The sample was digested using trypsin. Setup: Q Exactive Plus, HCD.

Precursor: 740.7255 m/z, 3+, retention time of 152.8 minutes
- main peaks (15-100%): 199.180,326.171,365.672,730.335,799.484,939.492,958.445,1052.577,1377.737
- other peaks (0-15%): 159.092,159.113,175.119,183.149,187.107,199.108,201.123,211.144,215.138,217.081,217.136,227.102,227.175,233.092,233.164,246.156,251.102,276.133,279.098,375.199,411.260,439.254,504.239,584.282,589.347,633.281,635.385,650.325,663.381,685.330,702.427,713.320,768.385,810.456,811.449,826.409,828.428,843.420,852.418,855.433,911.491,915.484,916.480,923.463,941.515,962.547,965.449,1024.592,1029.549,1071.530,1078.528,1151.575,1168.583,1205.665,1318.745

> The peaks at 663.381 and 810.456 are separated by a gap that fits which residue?
Gap: 147.075 | Match: phenylalanine (F) | Residue mass: 147.068

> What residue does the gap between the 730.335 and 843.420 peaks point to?
A gap of 113.085 fits leucine or isoleucine (L/I), residue mass 113.084.

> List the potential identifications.
ILLDAHFELPLDIPEEEAR (prob. 99%)

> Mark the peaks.
y(6) at 730.34, b(9) at 1052.58, int. PLD at 326.17, b(8) at 939.49, y(6)^2 at 365.67, y(8) at 958.45, a(2) at 199.18, b(12) at 1377.74, y(7) at 843.42, y(4) at 504.24, y(10) at 1168.58, y(5) at 633.28, b(2) at 227.18, y(2) at 246.16, y(1) at 175.12, int. LP-CO at 183.15, y(3) at 375.20, b(7) at 810.46, int. LP at 211.14, b(6) at 663.38, y(9) at 1071.53, int. PE-CO at 199.11, int. PE at 227.10, int. LPLD at 439.25, a(6) at 635.39